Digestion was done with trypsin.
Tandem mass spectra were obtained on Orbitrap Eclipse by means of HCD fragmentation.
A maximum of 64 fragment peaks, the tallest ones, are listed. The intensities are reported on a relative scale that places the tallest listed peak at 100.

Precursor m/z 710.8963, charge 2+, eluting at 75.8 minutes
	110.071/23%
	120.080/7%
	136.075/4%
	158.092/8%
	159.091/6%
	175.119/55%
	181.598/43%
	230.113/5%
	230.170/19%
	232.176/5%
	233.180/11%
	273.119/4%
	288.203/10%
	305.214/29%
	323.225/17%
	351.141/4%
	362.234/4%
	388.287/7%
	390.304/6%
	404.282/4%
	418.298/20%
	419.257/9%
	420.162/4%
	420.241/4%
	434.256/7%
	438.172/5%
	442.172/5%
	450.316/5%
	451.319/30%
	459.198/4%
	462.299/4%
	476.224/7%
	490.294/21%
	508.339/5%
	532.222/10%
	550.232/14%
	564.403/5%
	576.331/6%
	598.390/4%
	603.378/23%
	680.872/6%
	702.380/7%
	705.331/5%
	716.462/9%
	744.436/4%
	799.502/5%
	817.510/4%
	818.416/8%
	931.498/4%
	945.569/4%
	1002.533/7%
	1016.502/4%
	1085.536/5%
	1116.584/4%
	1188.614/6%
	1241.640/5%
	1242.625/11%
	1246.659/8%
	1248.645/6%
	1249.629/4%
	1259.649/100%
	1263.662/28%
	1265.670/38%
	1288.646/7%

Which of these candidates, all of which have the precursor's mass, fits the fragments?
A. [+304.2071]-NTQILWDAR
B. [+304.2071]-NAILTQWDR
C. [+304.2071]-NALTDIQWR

Answer: B

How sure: 99%
Ion assignments:
y1 175.119
intact tag 305.214
b3 603.378
b2 490.294
b4 716.462
b1 419.257
y1-NH3 158.092
y6 818.416
y8 1002.533
precursor-NH3++ 702.380
y3 476.224
immonium W 159.091
y5 705.331
b5-H2O 799.502
b5 817.510
a2 462.299
b6 945.569
y2-NH3 273.119
y3-NH3 459.198
y7 931.498